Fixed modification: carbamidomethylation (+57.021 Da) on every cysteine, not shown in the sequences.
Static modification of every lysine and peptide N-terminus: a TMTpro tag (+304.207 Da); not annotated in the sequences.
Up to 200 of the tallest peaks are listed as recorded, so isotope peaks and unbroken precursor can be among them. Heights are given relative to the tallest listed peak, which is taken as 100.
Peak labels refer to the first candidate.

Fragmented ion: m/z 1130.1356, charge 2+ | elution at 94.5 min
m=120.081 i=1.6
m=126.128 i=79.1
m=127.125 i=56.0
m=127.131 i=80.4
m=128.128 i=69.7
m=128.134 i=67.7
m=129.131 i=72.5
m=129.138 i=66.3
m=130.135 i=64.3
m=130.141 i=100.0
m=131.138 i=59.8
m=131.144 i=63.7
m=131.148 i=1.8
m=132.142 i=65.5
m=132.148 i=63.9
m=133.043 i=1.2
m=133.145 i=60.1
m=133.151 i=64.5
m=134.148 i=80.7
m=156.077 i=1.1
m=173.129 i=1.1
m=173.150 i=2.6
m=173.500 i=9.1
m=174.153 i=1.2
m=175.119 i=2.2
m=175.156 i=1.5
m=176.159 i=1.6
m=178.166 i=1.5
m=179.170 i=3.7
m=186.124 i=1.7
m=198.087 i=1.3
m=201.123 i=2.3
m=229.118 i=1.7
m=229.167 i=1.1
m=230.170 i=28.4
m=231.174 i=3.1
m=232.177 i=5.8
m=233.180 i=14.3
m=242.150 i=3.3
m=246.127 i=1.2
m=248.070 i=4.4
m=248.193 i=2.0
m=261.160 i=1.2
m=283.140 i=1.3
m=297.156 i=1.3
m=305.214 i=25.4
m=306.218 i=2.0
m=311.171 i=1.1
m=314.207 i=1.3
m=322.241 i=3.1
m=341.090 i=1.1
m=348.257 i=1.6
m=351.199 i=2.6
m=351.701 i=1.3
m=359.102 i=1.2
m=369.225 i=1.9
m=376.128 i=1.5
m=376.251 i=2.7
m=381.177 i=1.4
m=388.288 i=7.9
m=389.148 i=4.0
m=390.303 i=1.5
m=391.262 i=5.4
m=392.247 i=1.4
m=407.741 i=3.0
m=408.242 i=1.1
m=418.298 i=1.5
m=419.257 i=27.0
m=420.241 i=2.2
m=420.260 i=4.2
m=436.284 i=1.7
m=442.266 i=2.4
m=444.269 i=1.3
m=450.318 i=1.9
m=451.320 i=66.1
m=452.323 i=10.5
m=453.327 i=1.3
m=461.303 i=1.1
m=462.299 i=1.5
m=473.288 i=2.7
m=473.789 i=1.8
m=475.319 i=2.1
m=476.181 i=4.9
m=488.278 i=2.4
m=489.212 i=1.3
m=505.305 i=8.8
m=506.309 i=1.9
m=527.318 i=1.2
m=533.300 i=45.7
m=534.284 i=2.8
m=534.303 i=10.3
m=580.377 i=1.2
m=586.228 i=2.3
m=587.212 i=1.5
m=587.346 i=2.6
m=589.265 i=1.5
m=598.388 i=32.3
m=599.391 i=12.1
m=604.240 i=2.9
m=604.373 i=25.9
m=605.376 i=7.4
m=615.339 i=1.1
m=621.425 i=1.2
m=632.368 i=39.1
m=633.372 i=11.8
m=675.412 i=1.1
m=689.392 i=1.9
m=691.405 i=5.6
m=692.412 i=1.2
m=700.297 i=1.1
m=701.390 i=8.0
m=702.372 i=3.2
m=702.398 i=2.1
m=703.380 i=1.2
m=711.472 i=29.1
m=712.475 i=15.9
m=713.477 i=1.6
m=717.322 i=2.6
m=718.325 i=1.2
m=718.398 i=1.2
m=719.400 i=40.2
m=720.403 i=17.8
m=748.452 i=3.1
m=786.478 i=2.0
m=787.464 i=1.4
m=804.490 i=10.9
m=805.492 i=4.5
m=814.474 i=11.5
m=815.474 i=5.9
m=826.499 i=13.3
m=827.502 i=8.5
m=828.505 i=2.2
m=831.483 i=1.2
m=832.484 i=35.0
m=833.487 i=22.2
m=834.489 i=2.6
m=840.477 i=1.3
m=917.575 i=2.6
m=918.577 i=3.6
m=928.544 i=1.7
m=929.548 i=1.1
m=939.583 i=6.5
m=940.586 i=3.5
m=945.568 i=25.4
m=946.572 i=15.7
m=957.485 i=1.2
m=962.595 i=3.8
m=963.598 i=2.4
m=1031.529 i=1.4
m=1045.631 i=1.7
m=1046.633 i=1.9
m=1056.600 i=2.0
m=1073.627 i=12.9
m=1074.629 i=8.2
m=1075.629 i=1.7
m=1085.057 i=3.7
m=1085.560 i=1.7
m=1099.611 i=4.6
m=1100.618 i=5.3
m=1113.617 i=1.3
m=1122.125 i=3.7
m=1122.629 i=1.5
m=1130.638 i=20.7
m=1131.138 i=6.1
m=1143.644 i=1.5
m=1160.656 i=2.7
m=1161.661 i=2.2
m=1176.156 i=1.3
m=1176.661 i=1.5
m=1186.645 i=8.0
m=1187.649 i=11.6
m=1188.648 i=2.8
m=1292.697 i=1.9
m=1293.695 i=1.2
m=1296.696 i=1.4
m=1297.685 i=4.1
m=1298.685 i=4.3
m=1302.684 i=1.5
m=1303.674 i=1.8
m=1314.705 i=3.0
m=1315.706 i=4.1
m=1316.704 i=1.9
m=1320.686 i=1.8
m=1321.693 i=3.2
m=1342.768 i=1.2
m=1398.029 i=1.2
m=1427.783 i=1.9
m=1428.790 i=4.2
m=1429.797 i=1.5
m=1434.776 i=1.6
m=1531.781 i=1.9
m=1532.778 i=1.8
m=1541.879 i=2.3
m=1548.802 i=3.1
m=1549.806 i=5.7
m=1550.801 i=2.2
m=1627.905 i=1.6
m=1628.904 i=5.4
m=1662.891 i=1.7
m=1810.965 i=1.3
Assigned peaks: 451.320 = y1; 598.388 = y2; 711.472 = y3; 826.499 = y4; 939.583 = y5; 1099.611 = y6; 1186.645 = y7; 1314.705 = y8; 1427.783 = y9; 1627.905 = y11; 419.257 = b1; 533.300 = b2; 632.368 = b3; 719.400 = b4; 832.484 = b5; 945.568 = b6; 1073.627 = b7; 1160.656 = b8; 1320.686 = b9; 1548.802 = b11; 580.377 = y2-H2O; 1296.696 = y8-H2O; 1297.685 = y8-NH3; 615.339 = b3-NH3; 701.390 = b4-H2O; 702.372 = b4-NH3; 814.474 = b5-H2O; 928.544 = b6-NH3; 1056.600 = b7-NH3; 1302.684 = b9-H2O; 1303.674 = b9-NH3; 1531.781 = b11-NH3; 391.262 = a1; 505.305 = a2; 604.373 = a3; 691.405 = a4; 804.490 = a5; 917.575 = a6; 1045.631 = a7; 1292.697 = a9; 173.129 = SL-CO internal; 201.123 = SL internal; 229.118 = ID internal; 242.150 = LQ internal; 248.070 = SC internal; 261.160 = LF internal; 314.207 = SLL internal; 376.128 = QSC internal; 389.148 = CID internal; 442.266 = SLLQ internal; 476.181 = SCID internal; 489.212 = LQSC internal; 120.081 = Imm-F; 133.043 = Imm-C(cam); 305.214 = cleaved tag; 126.128 = tag reporter; 127.125 = tag reporter; 127.131 = tag reporter; 128.128 = tag reporter; 128.134 = tag reporter; 129.131 = tag reporter; 129.138 = tag reporter; 130.135 = tag reporter; 130.141 = tag reporter; 131.138 = tag reporter; 131.144 = tag reporter; 131.148 = tag reporter; 132.142 = tag reporter; 132.148 = tag reporter; 133.145 = tag reporter; 133.151 = tag reporter; 134.148 = tag reporter; 306.218 = cleaved tag+i; 420.260 = b1+i; 452.323 = y1+i; 453.327 = y1+2i; 506.309 = a2+i; 534.303 = b2+i; 599.391 = y2+i; 605.376 = a3+i; 633.372 = b3+i; 692.412 = a4+i; 702.398 = b4-H2O+i; 703.380 = b4-NH3+i; 712.475 = y3+i; 713.477 = y3+2i; 720.403 = b4+i; 805.492 = a5+i; 815.474 = b5-H2O+i; 827.502 = y4+i; 828.505 = y4+2i; 833.487 = b5+i; 834.489 = b5+2i; 929.548 = b6-NH3+i; 940.586 = y5+i; 946.572 = b6+i; 1046.633 = a7+i; 1074.629 = b7+i; 1075.629 = b7+2i; 1100.618 = y6+i; 1161.661 = b8+i; 1187.649 = y7+i; 1188.648 = y7+2i; 1293.695 = a9+i; 1298.685 = y8-NH3+i; 1315.706 = y8+i; 1316.704 = y8+2i; 1532.778 = b11-NH3+i; 1549.806 = b11+i; 1550.801 = b11+2i
Top hit: NNVSLLQSCIDLFK
Probability correct: 0.99
Next best: none
Formula: C88[13C]14H169N21[15N]4O29S | Bonds covered: 13 of 13 | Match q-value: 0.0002 | Observed mass: 2258.257 Da

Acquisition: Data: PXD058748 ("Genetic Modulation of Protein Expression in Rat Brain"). Species of origin: Rattus norvegicus. Sample details: material: whole brain. Cleaved with trypsin. Peptides were fragmented with HCD and the spectra were recorded on Orbitrap Fusion.